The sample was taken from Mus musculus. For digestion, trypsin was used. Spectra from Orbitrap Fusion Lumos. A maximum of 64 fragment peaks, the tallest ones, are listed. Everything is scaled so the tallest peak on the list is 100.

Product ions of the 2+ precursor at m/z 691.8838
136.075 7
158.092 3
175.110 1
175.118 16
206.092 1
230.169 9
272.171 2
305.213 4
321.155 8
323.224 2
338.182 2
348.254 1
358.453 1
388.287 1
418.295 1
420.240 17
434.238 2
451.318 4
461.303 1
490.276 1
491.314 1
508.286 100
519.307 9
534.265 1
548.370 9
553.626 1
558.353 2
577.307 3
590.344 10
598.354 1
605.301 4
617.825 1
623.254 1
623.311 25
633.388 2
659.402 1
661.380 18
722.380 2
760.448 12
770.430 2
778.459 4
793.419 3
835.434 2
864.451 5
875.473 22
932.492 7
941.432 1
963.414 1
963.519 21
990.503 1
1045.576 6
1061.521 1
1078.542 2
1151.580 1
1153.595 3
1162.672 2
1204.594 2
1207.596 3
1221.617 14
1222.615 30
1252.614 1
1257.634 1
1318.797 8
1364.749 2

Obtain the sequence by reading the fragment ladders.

The precursor's neutral mass is 1381.753 Da, given m/z 691.8838 and charge 2+.

With water plus a proton (19.018) as the starting point, the y ladder from the C-terminus reads:
y1 175.118: +156.100 = R
y2 338.182: +163.064 = Y
y4 508.286: +170.104 = tentatively A + V, or G + L/I, order unknown
y5 623.311: +115.025 = maybe D
y6 722.380: +99.069 = V
y7 793.419: +71.039 = A
y8 864.451: +71.032 = A
y9 963.519: +99.068 = V
From the final y ion to the full peptide (MH+): 419.24 = D with the terminal +304.21

b ions: N-terminus first, starting mass one proton (1.007):
b1 420.240: +419.233 = D with the terminal +304.21
b2 519.307: +99.067 = V
b3 590.344: +71.037 = A
b4 661.380: +71.036 = A
b5 760.448: +99.068 = V
b6 875.473: +115.025 = maybe D
b7 932.492: +57.019 = G
b8 1045.576: +113.084 = L/I
Whole peptide (MH+, less water) minus the last b ion: 319.17 = tentatively R + Y, order unknown

The steps fix (tmtpro)-DVAAV<gap 115.025>GLYR, where a mass stands for residues that they leave open. Each L may be isoleucine.

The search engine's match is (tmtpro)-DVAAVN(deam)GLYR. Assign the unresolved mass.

115.025 Da is N(deam), whose residues add up to 115.027.
Calculated mass 1381.753 Da; observed 1381.753 Da.

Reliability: 0.99
Fragment ions:
- imm(Y), 136.075
- y(1)-NH3, 158.092
- y(1), 175.118
- cleaved tag, 305.213
- y(2)-NH3, 321.155
- y(2), 338.182
- b(1), 420.240
- y(3)-NH3, 434.238
- y(4)-H2O, 490.276
- a(2), 491.314
- y(4), 508.286
- b(2), 519.307
- b(3), 590.344
- y(5), 623.311
- a(4), 633.388
- b(4), 661.380
- y(6), 722.380
- b(5), 760.448
- y(7), 793.419
- y(8), 864.451
- b(6), 875.473
- b(7), 932.492
- y(9), 963.519
- b(8), 1045.576